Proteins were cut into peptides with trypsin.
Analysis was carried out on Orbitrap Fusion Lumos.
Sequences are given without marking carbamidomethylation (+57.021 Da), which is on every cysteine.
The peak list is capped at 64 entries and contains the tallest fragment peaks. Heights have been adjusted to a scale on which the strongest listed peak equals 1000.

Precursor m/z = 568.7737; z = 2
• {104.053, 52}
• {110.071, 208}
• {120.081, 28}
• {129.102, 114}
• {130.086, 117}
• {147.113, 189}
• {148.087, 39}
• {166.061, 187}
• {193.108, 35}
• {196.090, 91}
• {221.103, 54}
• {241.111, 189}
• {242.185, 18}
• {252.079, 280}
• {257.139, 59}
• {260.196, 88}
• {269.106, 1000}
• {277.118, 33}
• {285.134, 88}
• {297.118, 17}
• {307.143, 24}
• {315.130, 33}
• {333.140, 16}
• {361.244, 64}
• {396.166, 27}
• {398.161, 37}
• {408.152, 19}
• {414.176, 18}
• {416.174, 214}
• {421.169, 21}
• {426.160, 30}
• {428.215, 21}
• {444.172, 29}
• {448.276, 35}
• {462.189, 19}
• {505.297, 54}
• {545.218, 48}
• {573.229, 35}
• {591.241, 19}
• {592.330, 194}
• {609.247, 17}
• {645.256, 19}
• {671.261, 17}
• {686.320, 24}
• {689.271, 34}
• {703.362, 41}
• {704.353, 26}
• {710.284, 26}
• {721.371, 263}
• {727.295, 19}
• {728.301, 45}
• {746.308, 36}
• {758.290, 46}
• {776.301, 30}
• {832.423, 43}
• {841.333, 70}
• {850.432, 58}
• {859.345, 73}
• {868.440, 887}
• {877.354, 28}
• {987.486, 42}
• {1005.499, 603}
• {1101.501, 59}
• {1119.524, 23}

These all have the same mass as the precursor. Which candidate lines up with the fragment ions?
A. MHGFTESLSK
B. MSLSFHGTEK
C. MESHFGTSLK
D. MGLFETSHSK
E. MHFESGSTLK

E, i.e. MHFESGSTLK.

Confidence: 99%
Annotation: y1 147.113; y2 260.196; y3 361.244; y4 448.276; y5 505.297; y6 592.330; y7 721.371; y8 868.440; y9 1005.499; b2 269.106; b3 416.174; b4 545.218; b6 689.271; b7 776.301; b8 877.354; y1-18 129.102; y1-17 130.086; y2-18 242.185; y7-18 703.362; y8-18 850.432; y9-18 987.486; b3-18 398.161; b6-18 671.261; b7-18 758.290; b8-18 859.345; a2 241.111; HF-28 internal 257.139; FE internal 277.118; HF internal 285.134; SGST internal 333.140; HFE-18 internal 396.166; HFE internal 414.176; FESG internal 421.169; imm M 104.053; imm H 110.071; imm F 120.081